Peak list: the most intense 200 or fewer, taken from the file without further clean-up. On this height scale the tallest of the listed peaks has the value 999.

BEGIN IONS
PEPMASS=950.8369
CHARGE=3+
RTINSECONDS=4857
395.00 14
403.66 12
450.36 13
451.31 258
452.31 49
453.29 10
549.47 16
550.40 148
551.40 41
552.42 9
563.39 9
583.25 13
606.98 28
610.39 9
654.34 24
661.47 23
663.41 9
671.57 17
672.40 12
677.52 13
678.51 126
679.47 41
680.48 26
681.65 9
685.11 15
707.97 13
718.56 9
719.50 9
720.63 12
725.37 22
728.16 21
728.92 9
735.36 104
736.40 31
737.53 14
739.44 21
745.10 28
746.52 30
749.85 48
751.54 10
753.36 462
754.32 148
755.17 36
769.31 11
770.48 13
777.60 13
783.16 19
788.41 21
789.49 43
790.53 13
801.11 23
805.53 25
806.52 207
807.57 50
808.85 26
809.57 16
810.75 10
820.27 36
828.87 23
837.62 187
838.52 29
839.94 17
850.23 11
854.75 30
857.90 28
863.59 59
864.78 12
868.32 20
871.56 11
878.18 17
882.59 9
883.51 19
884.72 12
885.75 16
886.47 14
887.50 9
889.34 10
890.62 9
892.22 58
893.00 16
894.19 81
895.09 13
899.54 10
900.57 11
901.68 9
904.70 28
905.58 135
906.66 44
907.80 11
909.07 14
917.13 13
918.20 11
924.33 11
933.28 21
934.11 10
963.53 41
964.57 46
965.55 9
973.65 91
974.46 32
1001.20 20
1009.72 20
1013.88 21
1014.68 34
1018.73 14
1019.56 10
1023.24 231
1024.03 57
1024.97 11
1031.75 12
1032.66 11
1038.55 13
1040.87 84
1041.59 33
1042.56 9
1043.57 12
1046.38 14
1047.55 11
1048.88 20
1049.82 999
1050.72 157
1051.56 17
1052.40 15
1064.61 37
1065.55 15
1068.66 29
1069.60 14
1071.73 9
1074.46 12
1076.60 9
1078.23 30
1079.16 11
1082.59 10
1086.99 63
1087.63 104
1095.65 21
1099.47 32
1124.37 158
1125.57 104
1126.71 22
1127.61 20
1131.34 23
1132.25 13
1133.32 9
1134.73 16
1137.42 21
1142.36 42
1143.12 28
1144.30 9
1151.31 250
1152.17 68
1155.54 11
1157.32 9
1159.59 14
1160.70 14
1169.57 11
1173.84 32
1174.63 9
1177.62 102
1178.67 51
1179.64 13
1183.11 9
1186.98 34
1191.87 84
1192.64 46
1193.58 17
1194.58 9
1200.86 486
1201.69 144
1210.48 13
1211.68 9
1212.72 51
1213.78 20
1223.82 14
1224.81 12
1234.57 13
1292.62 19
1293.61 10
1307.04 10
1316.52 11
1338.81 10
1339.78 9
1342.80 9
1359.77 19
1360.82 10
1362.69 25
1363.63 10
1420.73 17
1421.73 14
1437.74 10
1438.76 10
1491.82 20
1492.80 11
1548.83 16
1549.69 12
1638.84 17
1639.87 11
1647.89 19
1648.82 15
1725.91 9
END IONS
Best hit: THTQDAVPLTLGQEFSGYVQQVK(tmtpro) (99%)
Modifications: a TMTpro tag on K23
Chemical formula: C121[13C]7H201N31[15N]2O40
Bonds covered: 17 of 22
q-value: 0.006
Protein: Fumarate hydratase, mitochondrial (FH, P07954)
Residues: 234-256
Peak identities:
- y16++, 1049.82
- b22++, 1200.86
- b7+, 753.36
- y1+, 451.31
- b21++, 1151.31
- b19++, 1023.24
- y4+, 806.52
- y12++, 837.62
- b7+ iso1, 754.32
- y2+, 550.40
- y5+, 905.58
- y3+, 678.51
- b7-H2O+, 735.36
- b11+, 1177.62
- b18++, 973.65
- y16-H2O++, 1040.87
- b22-H2O++ or y19++, 1191.87
- y13++, 894.19
- b20++, 1086.99
- b16++, 863.59
- y8+, 1212.72
- b11+ iso1, 1178.67
- y4+ iso1, 807.57
- y1+ iso1, 452.31
- y5+ iso1, 906.66
- y4-NH3+, 789.49
- y2+ iso1, 551.40
- b9+, 963.53
- y3+ iso1, 679.47
- b10+, 1064.61
- b14++, 746.52
- y6+, 1068.66
- y11++, 808.85
- b13+, 1362.69
- b6+, 654.34
- y3-NH3+, 661.47
- a7+, 725.37
- y8+ iso1, 1213.78
- b14+, 1491.82
- y15++, 1001.20
- b10+ iso1, 1065.55
- y6+ iso1, 1069.60
- y4-NH3+ iso1, 790.53
- b14+ iso1, 1492.80
- b13+ iso1, 1363.63

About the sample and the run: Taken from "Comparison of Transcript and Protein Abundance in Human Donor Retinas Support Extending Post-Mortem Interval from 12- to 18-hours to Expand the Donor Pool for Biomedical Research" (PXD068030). The sample comes from Homo sapiens. Recorded for this sample: material: retina (macular punch inferior to fovea); mixed in multiplex: post-mortem interval 12 h and 18 h, 7 donors; fraction: high pH fraction 26% acetonitrile. Proteolytic enzyme: trypsin. Measured on Orbitrap Eclipse (CID). Fragment masses are of low resolution, good to about 0.5 m/z.